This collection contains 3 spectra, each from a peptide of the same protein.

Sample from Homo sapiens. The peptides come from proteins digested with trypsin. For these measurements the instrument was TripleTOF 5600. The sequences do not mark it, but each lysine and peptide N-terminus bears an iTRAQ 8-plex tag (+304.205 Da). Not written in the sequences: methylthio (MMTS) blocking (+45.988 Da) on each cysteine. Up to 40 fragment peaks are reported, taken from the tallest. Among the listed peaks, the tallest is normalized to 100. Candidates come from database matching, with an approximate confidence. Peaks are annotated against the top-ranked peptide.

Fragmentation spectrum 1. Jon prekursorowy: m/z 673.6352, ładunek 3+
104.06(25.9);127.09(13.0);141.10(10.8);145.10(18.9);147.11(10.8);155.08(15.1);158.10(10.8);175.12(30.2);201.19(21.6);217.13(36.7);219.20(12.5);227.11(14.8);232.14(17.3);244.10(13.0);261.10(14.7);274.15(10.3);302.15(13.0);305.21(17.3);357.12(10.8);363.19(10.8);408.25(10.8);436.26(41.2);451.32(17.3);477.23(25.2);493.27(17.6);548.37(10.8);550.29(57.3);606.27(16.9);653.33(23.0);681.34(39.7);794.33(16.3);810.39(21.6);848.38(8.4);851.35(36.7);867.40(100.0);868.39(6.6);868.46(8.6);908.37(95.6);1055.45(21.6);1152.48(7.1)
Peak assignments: 175.12 -> y1 | 232.14 -> y2 | 477.23 -> y4 | 606.27 -> y5 | 794.33 -> y7 | 851.35 -> y8 | 908.37 -> y9 | 1055.45 -> y10 | 1152.48 -> y11 | 436.26 -> b1 | 493.27 -> b2 | 550.29 -> b3 | 681.34 -> b4 | 810.39 -> b5 | 867.40 -> b6 | 408.25 -> a1 | 127.09 -> int. GP-CO | 155.08 -> int. GP | 244.10 -> int. EN | 104.06 -> imm. M | 305.21 -> intact tag
Peptide candidates:
1. MGGMEGPFGGGMENMGR, almost certain, 99%

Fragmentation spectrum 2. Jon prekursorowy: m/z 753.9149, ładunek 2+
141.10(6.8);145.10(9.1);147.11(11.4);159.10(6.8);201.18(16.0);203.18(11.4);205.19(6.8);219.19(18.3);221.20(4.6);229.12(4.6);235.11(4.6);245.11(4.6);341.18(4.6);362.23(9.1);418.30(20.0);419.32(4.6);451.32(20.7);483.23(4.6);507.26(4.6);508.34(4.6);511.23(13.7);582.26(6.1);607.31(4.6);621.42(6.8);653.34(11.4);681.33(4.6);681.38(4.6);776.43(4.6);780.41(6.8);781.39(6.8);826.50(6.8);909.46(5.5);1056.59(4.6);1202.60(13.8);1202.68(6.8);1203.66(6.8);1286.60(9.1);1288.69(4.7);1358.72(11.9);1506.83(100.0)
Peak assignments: 451.32 -> y1 | 826.50 -> y4 | 362.23 -> b1 | 511.23 -> b2 | 681.33 -> b4 | 780.41 -> b5 | 909.46 -> b6 | 483.23 -> a2
Peptide candidates:
1. GCAVVEFK, almost certain, 99%

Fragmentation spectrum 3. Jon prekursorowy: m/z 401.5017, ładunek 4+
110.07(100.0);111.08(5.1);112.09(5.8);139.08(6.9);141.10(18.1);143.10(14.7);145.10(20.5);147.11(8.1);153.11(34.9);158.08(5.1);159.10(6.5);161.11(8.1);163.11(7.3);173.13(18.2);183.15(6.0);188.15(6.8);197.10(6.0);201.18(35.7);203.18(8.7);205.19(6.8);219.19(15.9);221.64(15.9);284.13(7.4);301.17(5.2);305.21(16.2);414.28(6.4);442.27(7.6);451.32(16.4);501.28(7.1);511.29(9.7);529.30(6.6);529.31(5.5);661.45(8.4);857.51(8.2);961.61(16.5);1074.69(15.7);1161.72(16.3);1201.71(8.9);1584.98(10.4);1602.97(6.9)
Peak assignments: 451.32 -> y1 | 661.45 -> y3 | 961.61 -> y6 | 1074.69 -> y7 | 1161.72 -> y8 | 442.27 -> b1 | 221.64 -> b1++ | 529.31 -> b2 | 511.29 -> b2-H2O | 414.28 -> a1 | 1602.97 -> precursor | 110.07 -> imm. H | 112.09 -> imm. R-NH3 | 305.21 -> intact tag
Peptide candidates:
1. HSLSGRPLK, highly likely, 95%

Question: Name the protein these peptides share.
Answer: Heterogeneous nuclear ribonucleoprotein M (HNRNPM, P52272).

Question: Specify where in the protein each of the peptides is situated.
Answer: GCAVVEFK (113-120), HSLSGRPLK (135-143), MGGMEGPFGGGMENMGR (346-362).

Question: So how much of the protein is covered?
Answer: Covered: 34 of 730 residues = 5%.